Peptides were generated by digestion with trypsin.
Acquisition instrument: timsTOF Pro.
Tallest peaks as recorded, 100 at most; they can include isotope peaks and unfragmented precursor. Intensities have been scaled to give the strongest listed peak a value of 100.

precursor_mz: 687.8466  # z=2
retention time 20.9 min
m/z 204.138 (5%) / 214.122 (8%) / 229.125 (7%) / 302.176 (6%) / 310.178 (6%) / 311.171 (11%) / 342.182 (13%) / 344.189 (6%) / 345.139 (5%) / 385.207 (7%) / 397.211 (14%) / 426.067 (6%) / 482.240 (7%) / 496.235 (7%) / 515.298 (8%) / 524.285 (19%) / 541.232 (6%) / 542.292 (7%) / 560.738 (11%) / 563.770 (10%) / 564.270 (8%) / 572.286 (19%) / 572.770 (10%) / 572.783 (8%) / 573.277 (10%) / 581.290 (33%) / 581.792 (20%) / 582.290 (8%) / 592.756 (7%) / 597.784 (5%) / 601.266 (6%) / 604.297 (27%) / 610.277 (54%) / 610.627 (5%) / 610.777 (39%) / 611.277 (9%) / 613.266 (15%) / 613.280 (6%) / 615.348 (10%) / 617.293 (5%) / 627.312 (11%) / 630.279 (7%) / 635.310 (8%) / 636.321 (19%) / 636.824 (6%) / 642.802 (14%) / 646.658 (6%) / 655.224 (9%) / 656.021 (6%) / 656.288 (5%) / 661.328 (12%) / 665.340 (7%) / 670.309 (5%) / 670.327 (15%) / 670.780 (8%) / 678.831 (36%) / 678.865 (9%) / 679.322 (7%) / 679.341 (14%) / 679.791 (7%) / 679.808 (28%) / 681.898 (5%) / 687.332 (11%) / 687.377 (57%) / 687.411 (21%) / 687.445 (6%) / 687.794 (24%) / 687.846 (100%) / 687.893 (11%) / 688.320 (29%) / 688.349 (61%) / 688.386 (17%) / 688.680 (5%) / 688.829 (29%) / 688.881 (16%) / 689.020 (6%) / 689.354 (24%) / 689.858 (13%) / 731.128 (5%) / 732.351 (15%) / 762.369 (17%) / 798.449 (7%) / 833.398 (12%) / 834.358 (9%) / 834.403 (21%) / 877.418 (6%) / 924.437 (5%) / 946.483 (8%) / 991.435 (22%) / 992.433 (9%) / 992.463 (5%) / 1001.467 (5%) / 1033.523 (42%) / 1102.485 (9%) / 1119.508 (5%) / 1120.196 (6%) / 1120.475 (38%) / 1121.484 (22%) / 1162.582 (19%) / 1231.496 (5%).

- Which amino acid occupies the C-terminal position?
  Lysine, symbol K.

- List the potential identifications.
  NVQSLTQDDGVAK, 0.99

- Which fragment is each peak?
  y_6	604.297
y_7 +Q	732.351
y_8 +T	833.398
y_9 +L	946.483
y_10 +S	1033.523
y_11²⁺ +Q	581.290
b_2 +NV	214.122
b_3 +Q	342.182
b_5 +SL	542.292
b_9	1001.467
y_11-H2O²⁺	572.286
y_11-NH3²⁺	572.770
b_5-H2O	524.285
prec-H2O²⁺	678.831
prec-NH3²⁺	679.322
prec²⁺	687.846
int TQD	345.139
y_11-H2O²⁺ isotope	572.783
y_11-NH3²⁺ isotope	573.277
y_11²⁺ isotope	581.792
y_11²⁺ 2nd isotope	582.290
prec²⁺ isotope	688.349

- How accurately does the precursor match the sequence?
  The error is 0.0 ppm relative to the theoretical m/z of 687.8466.